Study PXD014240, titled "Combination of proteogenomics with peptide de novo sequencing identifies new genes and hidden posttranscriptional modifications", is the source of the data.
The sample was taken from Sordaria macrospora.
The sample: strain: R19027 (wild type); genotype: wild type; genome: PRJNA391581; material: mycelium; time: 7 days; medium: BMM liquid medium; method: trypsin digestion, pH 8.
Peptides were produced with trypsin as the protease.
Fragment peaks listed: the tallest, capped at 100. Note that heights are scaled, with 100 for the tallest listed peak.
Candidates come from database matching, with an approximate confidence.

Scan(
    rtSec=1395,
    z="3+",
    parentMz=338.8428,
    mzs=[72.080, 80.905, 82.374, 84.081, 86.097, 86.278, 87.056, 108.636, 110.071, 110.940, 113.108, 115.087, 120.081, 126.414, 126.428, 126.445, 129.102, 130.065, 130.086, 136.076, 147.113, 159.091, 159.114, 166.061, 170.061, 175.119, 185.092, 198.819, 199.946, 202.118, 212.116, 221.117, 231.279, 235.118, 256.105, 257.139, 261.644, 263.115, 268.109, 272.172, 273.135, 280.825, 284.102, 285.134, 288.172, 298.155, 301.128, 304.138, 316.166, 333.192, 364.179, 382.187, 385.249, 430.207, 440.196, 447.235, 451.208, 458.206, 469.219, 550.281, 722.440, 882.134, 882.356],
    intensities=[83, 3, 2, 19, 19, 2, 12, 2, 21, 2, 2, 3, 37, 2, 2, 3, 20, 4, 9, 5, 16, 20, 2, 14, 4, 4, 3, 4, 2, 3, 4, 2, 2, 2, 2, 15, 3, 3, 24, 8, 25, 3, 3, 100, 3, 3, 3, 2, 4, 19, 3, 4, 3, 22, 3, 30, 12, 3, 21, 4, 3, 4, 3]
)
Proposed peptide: FHPSVNWK (confidence 0.99)
PTMs: none; Calculated mass: 1013.5083 Da; Intensity explained: 75%; Bonds covered: 6 of 7; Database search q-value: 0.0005; Protein's organism: Sordaria macrospora
Fragment ions: 147.113 -> y1, 333.192 -> y2, 447.235 -> y3, 285.134 -> b2, 382.187 -> b3, 469.219 -> b4, 129.102 -> y1-H2O, 130.086 -> y1-NH3, 316.166 -> y2-NH3, 430.207 -> y3-NH3, 364.179 -> b3-H2O, 451.208 -> b4-H2O, 550.281 -> b5-H2O, 257.139 -> a2, 185.092 -> internal PS, 235.118 -> internal HP, 273.135 -> internal NW-CO, 301.128 -> internal NW, 72.080 -> immonium V, 84.081 -> immonium K-NH3, 87.056 -> immonium N, 110.071 -> immonium H, 120.081 -> immonium F, 159.091 -> immonium W